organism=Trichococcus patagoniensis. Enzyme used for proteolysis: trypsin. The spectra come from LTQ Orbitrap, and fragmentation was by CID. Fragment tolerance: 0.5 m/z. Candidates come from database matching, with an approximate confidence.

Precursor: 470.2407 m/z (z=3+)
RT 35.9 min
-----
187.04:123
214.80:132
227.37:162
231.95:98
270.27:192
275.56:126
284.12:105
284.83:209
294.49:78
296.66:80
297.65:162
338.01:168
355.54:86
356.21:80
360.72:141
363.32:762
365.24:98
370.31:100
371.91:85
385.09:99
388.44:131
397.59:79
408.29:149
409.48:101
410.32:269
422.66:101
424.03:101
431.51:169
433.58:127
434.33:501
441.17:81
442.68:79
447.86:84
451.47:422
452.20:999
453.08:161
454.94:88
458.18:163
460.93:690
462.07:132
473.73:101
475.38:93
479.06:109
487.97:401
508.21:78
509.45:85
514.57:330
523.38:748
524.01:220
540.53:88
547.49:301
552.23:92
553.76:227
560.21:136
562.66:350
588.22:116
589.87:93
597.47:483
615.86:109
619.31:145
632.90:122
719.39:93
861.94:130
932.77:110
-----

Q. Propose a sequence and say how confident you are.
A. GNISNFTQLAGMR, near certain, 99%

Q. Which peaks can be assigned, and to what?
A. 363.32 -> y3 | 434.33 -> y4 | 524.01 -> b10 2+ | 547.49 -> y5 | 562.66 -> y10 2+ | 619.31 -> y11 2+

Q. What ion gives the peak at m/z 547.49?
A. m/z 547.49 is identified as y5, representing the last 5 residues (LAGMR), charge 1+.